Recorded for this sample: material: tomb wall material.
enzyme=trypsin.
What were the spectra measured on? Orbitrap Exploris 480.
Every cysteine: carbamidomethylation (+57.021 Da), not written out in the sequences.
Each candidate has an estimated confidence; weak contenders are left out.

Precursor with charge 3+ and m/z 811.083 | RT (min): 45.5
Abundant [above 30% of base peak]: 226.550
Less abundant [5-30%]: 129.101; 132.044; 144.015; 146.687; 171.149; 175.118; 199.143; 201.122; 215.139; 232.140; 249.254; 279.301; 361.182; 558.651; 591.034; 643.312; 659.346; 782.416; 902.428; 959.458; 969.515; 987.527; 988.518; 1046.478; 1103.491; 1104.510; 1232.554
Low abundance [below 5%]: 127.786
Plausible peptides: {"VVITKDETTIVEGSGDQGQIEGR": "99%"}
PTMs: none
Elemental formula: C101H171N29O40
Monoisotopic mass: 2430.2238 Da
Explained intensity: 44%
Cleavages seen: 11 of 22
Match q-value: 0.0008
Residues whose order the peaks leave open: I3-T9, I10-V11, D16-Q17, G18-I20
Fragment matches:
m/z 175.118: y1
m/z 232.140: y2
m/z 361.182: y3
m/z 659.346: y6
m/z 902.428: y8
m/z 959.458: y9
m/z 1046.478: y10
m/z 1103.491: y11
m/z 1232.554: y12
m/z 199.143: b2
m/z 987.527: b9
m/z 969.515: b9-18
m/z 171.149: a2
m/z 215.139: int IT